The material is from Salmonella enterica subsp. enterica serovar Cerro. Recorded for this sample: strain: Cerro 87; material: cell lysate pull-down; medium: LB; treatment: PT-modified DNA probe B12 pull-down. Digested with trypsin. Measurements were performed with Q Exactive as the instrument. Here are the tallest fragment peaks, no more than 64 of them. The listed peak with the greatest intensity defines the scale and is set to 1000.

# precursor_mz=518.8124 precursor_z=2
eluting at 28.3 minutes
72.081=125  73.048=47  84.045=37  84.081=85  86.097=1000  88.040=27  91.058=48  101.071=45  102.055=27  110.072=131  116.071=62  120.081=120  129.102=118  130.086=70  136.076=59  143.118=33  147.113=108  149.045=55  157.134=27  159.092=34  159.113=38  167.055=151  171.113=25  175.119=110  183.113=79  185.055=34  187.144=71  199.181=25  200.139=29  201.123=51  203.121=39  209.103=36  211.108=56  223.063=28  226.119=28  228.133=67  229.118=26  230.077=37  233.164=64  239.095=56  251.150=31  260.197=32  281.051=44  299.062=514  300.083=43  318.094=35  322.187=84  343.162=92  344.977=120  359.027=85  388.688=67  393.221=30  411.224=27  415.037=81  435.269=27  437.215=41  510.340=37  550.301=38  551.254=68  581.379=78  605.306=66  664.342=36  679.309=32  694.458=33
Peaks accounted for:
84.081 imm. K-NH3
86.097 imm. L/I
88.040 imm. D
110.072 imm. H
129.102 y1-H2O
130.086 y1-NH3
147.113 y1
200.139 a2
211.108 b2-NH3
228.133 b2
260.197 y2
322.187 int. IAH
343.162 b3
435.269 int. IAHL
437.215 int. DIAH
510.340 y4
581.379 y5
664.342 b6
694.458 y6
Leading candidate: LNDIAHLLK
How sure: 0.99
Calculated mass: 1035.6077 Da
Mass error: +2.5 ppm
Matched intensity: 43%
Bonds covered: 7 of 8
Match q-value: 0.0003
Precursor neutral mass: 1035.610 Da
Order not fixed by the main ion series: L1-N2